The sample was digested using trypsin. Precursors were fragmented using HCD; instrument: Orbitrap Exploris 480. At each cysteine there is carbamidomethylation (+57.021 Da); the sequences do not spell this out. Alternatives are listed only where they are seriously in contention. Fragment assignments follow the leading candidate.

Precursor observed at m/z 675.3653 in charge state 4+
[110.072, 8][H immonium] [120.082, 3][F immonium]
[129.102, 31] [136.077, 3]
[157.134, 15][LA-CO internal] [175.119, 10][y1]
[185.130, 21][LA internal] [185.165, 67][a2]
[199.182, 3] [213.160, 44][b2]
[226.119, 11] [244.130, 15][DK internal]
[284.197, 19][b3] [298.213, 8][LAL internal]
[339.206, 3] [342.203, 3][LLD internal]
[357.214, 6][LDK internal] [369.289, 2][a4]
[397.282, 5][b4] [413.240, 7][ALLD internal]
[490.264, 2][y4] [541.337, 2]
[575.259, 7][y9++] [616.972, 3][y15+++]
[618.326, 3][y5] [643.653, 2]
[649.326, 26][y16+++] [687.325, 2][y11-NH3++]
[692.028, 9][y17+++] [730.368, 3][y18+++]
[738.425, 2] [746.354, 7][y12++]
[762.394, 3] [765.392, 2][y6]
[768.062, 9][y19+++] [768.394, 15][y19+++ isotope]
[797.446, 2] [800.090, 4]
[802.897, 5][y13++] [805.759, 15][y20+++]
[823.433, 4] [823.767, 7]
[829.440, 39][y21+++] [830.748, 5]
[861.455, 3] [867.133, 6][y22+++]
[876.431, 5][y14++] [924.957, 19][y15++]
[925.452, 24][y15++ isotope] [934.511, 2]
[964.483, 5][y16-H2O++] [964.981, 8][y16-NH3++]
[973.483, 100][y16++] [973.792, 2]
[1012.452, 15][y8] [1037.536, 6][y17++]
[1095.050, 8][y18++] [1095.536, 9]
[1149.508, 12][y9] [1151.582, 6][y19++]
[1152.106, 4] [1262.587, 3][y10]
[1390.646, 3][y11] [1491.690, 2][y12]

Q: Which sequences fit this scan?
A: VLALLDKPPFLTQLHSCFQTVDR - 0.99